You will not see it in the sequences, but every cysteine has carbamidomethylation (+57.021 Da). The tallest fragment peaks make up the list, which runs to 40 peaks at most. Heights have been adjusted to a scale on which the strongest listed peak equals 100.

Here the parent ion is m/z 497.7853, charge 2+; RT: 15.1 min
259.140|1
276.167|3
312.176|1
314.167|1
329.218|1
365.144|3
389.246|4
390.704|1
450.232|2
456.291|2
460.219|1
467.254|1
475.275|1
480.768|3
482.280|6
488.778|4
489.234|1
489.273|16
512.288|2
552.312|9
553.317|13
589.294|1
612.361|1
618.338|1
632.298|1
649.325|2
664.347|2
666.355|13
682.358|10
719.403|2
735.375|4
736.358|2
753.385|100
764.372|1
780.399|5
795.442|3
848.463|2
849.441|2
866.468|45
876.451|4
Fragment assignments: 276.167 = y2 +TR, 389.246 = y3 +I, 552.312 = y4 +Y, 666.355 = y5 +N, 753.385 = y6 +S, 866.468 = y7 +I, 329.218 = b3 +KIS, 719.403 = b6 +NYI, 259.140 = y2-NH3, 649.325 = y5-NH3, 735.375 = y6-H2O, 736.358 = y6-NH3, 848.463 = y7-H2O, 849.441 = y7-NH3, 589.294 = b5-NH3, 488.778 = precursor-H2O²⁺, 489.273 = precursor-NH3²⁺, 365.144 = int SNY
Best candidate: KISNYITR
Match confidence: very strong
Close rivals: -
Modifications: none | Elemental formula: C44H75N13O13 | Mass error: -4.7 ppm | Matched intensity: 77% | Bonds covered: 6 of 7 | Precursor neutral mass: 993.556 Da

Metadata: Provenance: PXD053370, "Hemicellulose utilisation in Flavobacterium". Taxon: Flavobacterium sp. F52. Sample details: material: whole cells; medium: minimal A medium with glucose. The peptides come from proteins digested with trypsin. Instrument | Orbitrap Fusion.